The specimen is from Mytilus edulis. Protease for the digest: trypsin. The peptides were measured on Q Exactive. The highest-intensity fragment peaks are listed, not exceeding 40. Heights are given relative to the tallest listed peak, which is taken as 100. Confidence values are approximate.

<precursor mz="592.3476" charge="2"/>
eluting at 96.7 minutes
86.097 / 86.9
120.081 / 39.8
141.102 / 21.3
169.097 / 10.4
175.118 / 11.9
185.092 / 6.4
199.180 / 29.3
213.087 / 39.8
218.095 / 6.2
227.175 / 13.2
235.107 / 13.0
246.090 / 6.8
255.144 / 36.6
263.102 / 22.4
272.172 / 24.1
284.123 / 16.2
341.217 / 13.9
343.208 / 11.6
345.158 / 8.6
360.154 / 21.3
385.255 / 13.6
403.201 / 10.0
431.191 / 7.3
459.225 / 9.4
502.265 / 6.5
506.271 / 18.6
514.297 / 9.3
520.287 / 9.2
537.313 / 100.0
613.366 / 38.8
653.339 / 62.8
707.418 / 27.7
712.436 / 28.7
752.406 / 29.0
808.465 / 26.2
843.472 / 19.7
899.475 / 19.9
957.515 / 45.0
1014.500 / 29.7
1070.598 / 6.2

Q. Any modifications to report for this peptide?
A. None.

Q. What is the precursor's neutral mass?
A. 1182.681 Da, which is the difference m/z − 1.00728 multiplied by 2.

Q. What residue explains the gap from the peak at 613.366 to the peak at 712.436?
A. Peak-to-peak difference 99.070; matches valine (V), residue mass 99.068.

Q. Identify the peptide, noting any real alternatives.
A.
- ILNMVVEIPR (0.99)

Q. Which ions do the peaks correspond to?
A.
m/z 86.097: imm. L/I
m/z 957.515: y_8+
m/z 613.366: y_5+
m/z 255.144: y_2-NH3+
m/z 199.180: a_2+
m/z 712.436: y_6+
m/z 272.172: y_2+
m/z 843.472: y_7+
m/z 341.217: b_3+
m/z 385.255: y_3+
m/z 227.175: b_2+
m/z 175.118: y_1+
m/z 459.225: MVVE internal
m/z 514.297: y_4+
m/z 345.158: NMV internal
m/z 1070.598: y_9+
Probably mixed in: APDFVFYAPR [z=2] - b_2+ 169.097, b_3+ 284.123, y_3+ 343.208, b_4+ 431.191, y_4+ 506.271, y_5+ 653.339, y_6+ 752.406, y_7+ 899.475, y_8+ 1014.500